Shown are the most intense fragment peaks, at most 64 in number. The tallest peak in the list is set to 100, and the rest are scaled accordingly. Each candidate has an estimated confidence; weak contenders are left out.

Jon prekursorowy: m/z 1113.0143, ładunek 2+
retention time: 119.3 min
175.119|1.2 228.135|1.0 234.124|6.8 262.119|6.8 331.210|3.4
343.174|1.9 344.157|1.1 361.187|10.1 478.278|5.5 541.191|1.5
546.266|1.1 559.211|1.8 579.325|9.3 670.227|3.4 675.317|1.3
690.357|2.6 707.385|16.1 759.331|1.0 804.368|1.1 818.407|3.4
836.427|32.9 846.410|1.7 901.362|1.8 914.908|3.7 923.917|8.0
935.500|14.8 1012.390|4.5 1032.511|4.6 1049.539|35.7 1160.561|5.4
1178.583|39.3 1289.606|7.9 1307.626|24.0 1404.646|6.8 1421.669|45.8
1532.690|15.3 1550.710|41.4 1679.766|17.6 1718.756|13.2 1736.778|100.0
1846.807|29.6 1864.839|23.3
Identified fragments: 175.119 y1; 228.135 int. VQ; 234.124 a2; 262.119 b2; 331.210 y3; 343.174 b3-H2O; 344.157 b3-NH3; 361.187 b3; 478.278 y4; 546.266 b5; 579.325 y5; 675.317 b6; 690.357 y6-NH3; 707.385 y6; 836.427 y7; 901.362 b8-NH3; 923.917 y16-H2O²⁺; 935.500 y8; 1032.511 y9-NH3; 1049.539 y9; 1178.583 y10; 1289.606 y11-H2O; 1307.626 y11; 1404.646 y12-NH3; 1421.669 y12; 1532.690 y13-H2O; 1550.710 y13; 1679.766 y14; 1718.756 y15-H2O; 1736.778 y15; 1864.839 y16
ID: NFVQGEENEENVEQTFGVR, 99%
Modifications: none
Theoretical neutral mass: 2224.0033 Da
Precursor mass error: +4.8 ppm
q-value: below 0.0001
Neutral mass: 2224.014 Da

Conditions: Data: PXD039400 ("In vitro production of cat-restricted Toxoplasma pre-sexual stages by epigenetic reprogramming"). Organisms in this study: Homo sapiens and Toxoplasma gondii RH. Sample details: strain: RH AP2XII-1 mAID / AP2XI-2 mAID; material: infected human foreskin fibroblast cells; genotype: AP2XII-1 and AP2XI-2 conditional double knockdown (auxin-inducible degron); treatment: indole-3-acetic acid (AP2 depletion); time: 48 h; medium: DMEM with 10% fetal bovine serum. The proteins underwent trypsin digestion. Instrument | Q Exactive HF.